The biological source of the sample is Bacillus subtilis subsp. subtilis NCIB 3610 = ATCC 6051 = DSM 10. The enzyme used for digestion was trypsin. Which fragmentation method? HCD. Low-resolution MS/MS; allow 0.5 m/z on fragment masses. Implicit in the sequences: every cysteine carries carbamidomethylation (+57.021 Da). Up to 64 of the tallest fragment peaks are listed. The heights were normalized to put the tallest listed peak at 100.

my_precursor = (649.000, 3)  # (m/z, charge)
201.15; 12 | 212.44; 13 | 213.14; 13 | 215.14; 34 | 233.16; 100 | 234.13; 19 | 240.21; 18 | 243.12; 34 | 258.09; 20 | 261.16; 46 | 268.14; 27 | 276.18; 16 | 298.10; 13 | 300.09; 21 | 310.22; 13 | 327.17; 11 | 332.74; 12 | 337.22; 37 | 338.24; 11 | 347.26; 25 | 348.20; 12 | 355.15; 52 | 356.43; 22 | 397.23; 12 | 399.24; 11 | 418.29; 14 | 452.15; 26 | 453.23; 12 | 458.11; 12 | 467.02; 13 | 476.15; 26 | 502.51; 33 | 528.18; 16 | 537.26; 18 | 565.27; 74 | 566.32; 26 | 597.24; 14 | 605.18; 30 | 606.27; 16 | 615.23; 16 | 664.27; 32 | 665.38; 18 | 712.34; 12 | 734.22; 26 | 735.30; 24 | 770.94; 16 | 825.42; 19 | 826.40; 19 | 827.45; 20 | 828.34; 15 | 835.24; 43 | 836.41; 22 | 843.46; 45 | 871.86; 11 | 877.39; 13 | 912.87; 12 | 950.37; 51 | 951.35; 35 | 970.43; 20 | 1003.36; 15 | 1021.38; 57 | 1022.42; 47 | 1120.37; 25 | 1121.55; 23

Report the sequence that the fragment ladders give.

The 3+ precursor ion, m/z 649.000, has neutral mass 1943.978 Da.

The y ions, taken from the C-terminus, build up from water plus a proton (19.018):
y2 276.18: +257.16 = a mass that would fit A + W, or C(+57.02) + P, or E + K/Q, or R + T
y3 347.26: +71.08 = A
y4 476.15: +128.89 = E
y5 605.18: +129.03 = E
y6 734.22: +129.04 = E
y7 835.24: +101.02 = T
y8 950.37: +115.13 = D
y9 1021.38: +71.01 = A
y10 1120.37: +98.99 = V
From the last y ion to the whole peptide (MH+): 824.62 = a gap, left open

We read the b series from the N-terminus, starting from a proton (1.007):
b2 261.16: +260.15 = a mass that would fit E + M, or F + L/I, or L/I + M(+15.99), or P + Y
b 528.18: +267.02 = a gap, left open
b 615.23: +87.05 = S
b 712.34: +97.11 = P
b 825.42: +113.08 = L/I

Result: {260.15}{267.02}SPLVADTEEEA{257.16}, incomplete where a mass is shown. L = Leu or Ile.

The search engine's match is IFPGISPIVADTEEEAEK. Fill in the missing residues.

The gap of 260.15 is IF, calculated 260.152.
The gap of 267.02 is PGI, calculated 267.158.
The gap of 257.16 is EK, calculated 257.138.
The whole peptide comes to 1943.973 Da, against 1943.978 measured.

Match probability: 99%
Peak labels: {"233.16": "a2", "243.12": "b2-18", "258.09": "y2-18", "261.16": "b2", "276.18": "y2", "347.26": "y3", "397.23": "b4-18", "418.29": "y7^2", "458.11": "y4-18", "476.15": "y4", "528.18": "b5", "597.24": "b6-18 or b12-18^2", "605.18": "y5", "615.23": "b6", "712.34": "b7", "734.22": "y6", "825.42": "b8", "835.24": "y7", "836.41": "y7 iso1", "950.37": "y8", "951.35": "y8 iso1", "1003.36": "y9-18", "1021.38": "y9", "1022.42": "y9 iso1", "1120.37": "y10"}